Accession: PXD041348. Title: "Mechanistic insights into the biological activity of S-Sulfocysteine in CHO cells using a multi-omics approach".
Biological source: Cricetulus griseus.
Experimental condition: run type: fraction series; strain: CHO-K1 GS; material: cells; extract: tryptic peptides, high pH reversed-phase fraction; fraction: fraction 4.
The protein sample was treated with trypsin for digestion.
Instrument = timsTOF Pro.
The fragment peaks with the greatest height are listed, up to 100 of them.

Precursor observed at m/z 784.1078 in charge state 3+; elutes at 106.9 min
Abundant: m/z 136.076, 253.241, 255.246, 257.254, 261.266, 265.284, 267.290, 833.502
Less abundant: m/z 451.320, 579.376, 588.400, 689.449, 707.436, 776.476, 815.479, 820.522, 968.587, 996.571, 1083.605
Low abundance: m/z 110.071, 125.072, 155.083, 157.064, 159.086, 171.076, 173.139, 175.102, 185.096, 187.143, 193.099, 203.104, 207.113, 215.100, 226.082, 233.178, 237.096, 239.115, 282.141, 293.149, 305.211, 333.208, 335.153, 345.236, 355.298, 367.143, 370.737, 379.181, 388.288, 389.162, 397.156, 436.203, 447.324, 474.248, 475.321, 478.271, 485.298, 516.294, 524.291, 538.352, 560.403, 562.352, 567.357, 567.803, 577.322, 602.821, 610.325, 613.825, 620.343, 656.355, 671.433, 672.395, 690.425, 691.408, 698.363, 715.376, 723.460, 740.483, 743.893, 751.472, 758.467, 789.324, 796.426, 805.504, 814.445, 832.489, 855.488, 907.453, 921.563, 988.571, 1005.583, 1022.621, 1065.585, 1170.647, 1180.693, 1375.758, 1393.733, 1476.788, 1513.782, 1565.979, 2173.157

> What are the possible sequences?
[+304.2071]-GLLTSGYSSSATTLQQK[+304.2071] [very high, 99%]

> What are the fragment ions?
136.076 (immonium Y), 833.502 (b6), 689.449 (b4), 579.376 (y2), 707.436 (y3), 451.320 (y1), 1083.605 (b8), 588.400 (b3), 815.479 (b6-H2O), 996.571 (b7), 776.476 (b5), 820.522 (y4), 921.563 (y5), 475.321 (b2), 562.352 (y2-NH3), 560.403 (a3), 1022.621 (y6), 758.467 (b5-H2O), 1005.583 (y6-NH3), 447.324 (a2), 1065.585 (b8-H2O), 1180.693 (y8), 1170.647 (b9), 671.433 (b4-H2O)

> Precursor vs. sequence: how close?
Calculated m/z 784.1085 implies an error of -0.9 ppm.